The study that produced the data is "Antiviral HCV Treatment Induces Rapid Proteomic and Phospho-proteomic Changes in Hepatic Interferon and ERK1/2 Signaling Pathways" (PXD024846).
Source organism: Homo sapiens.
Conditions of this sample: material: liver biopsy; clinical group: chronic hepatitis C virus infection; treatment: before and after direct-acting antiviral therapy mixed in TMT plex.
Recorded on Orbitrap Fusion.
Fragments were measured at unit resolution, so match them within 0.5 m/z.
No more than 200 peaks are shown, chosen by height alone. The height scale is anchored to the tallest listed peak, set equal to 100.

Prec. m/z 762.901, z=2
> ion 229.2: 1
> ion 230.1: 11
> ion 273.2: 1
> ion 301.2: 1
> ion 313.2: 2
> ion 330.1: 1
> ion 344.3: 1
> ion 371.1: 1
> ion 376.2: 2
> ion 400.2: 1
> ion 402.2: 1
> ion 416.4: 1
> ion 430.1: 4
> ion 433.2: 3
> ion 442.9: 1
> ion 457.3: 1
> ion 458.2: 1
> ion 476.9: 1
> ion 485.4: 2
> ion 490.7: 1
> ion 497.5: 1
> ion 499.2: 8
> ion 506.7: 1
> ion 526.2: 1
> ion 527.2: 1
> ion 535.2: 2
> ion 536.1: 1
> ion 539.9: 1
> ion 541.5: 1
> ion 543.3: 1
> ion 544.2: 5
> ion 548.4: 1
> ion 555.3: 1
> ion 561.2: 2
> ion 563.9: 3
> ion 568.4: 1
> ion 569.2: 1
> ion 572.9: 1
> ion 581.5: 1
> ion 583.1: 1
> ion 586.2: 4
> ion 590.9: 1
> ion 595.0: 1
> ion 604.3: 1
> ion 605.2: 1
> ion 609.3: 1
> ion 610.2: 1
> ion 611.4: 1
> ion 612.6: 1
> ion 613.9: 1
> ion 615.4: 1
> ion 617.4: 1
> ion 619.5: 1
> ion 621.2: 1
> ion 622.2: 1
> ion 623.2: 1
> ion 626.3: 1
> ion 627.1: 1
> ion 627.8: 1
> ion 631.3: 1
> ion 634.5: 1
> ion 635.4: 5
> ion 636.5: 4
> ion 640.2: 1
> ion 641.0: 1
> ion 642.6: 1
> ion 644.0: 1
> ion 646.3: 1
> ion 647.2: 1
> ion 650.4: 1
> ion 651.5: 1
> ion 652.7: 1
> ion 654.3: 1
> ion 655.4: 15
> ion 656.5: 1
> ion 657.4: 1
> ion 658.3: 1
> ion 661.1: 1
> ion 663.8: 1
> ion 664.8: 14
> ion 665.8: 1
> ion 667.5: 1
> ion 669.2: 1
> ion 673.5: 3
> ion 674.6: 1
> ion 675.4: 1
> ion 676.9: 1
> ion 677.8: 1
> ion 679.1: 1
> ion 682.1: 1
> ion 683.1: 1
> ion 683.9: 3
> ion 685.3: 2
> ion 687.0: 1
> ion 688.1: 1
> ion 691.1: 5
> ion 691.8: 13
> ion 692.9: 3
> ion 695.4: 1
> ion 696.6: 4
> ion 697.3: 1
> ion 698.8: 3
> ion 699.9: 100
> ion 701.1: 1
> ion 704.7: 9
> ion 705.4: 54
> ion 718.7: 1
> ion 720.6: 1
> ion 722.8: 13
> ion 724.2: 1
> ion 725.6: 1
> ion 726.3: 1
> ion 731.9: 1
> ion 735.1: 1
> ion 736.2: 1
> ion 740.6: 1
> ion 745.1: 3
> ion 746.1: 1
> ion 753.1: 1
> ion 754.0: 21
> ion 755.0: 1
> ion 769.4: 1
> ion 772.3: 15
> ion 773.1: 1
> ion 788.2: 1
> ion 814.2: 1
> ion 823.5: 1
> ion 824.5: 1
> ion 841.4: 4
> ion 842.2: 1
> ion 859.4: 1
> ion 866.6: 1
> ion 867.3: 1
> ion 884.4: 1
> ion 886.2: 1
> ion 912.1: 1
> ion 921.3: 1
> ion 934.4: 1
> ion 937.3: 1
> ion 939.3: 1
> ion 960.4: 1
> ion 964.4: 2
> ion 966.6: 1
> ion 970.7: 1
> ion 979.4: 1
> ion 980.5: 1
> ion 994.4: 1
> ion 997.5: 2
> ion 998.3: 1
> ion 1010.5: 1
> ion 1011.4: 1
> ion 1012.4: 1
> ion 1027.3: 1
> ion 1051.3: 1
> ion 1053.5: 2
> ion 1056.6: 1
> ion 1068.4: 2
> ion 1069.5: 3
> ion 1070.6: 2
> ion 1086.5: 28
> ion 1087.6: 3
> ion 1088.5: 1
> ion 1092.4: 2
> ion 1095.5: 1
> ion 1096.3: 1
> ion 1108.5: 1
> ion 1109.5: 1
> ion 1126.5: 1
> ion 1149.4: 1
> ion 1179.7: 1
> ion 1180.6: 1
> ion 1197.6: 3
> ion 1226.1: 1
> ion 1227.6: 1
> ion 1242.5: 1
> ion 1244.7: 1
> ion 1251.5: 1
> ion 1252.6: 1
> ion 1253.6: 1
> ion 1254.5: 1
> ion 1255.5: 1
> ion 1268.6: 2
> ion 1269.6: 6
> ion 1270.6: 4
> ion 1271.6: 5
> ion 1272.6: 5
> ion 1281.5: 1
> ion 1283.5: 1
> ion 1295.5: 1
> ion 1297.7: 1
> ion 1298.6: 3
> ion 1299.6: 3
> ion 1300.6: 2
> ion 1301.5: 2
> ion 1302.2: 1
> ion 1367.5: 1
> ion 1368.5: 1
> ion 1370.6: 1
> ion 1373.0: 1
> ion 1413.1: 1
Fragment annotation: [(376.2, "y1"), (433.2, "y2"), (561.2, "y3"), (772.3, "y5"), (430.1, "b2"), (586.2, "b3"), (544.2, "y3-NH3"), (841.4, "y6-H3PO4"), (997.5, "y7-H3PO4"), (499.2, "y7-H3PO4++"), (563.9, "y8-H3PO4++"), (655.4, "b4-H3PO4"), (754.0, "precursor-H2O++"), (656.5, "b4-H3PO4 isotope"), (998.3, "y7-H3PO4 isotope")]
Candidate peptides:
1) (+229.16)-AERS(+79.97)PNQGK(+229.16) - 99%
Modified residues: a TMT 6/10/11-plex tag on the N-terminus, phosphorylation on S4 and a TMT 6/10/11-plex tag on K9
Chemical formula: C55[13C]8H108N17[15N]2O22P
Monoisotopic mass: 1523.7863 Da
Matched intensity: 18%
From protein: Ribosome-binding protein 1 (RRBP1, Q9P2E9)
Neutral mass: 1523.787 Da
Order taken from the database: A1-E2, P5-N6